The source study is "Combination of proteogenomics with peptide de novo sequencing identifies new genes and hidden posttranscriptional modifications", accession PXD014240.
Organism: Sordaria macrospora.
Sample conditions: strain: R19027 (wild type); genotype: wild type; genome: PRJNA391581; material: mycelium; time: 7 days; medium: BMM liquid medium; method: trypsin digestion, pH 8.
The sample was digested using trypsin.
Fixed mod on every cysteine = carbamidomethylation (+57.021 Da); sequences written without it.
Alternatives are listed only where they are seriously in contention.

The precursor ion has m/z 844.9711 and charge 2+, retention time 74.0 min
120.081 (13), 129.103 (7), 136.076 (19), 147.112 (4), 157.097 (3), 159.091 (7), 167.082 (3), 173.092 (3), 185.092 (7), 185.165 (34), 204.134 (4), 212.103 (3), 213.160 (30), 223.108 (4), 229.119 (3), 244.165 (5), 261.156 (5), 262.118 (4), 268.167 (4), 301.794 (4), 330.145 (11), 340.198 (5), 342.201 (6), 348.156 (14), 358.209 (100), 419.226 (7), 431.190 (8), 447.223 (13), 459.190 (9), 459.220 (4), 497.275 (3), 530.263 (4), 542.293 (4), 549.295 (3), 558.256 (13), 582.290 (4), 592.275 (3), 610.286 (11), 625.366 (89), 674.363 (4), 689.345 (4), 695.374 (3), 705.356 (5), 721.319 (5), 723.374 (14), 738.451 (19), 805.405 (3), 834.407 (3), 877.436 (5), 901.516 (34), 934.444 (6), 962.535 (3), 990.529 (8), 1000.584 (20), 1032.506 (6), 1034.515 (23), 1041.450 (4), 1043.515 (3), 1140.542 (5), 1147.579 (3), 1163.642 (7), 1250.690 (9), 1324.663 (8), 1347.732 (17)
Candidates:
1) LVEPSYVYLPGIPGGK | 0.99
Molecular formula: C81H125N17O22
Theoretical neutral mass: 1687.9185 Da
Share of listed intensity explained: 72%
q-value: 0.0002
Protein: Malate dehydrogenase (SMACR_07106, A0A8S8ZPP0)
Organism: Sordaria macrospora
Neutral mass: 1687.928 Da
Annotated peaks: 147.112 y(1), 204.134 y(2), 261.156 y(3), 358.209 y(4), 625.366 y(7), 738.451 y(8), 901.516 y(9), 1000.584 y(10), 1163.642 y(11), 1250.690 y(12), 1347.732 y(13), 674.363 y(13)^2, 213.160 b(2), 342.201 b(3), 689.345 b(6), 129.103 y(1)-18, 340.198 y(4)-18, 185.165 a(2), 157.097 PS-28 internal, 167.082 PS-18 internal, 185.092 PS internal, 212.103 PGG internal, 229.119 VE internal, 268.167 LPG internal, 330.145 PSY-18 internal, 348.156 PSY internal, 447.223 PSYV internal, 610.286 PSYVY internal, 723.374 PSYVYL internal, 136.076 imm. Y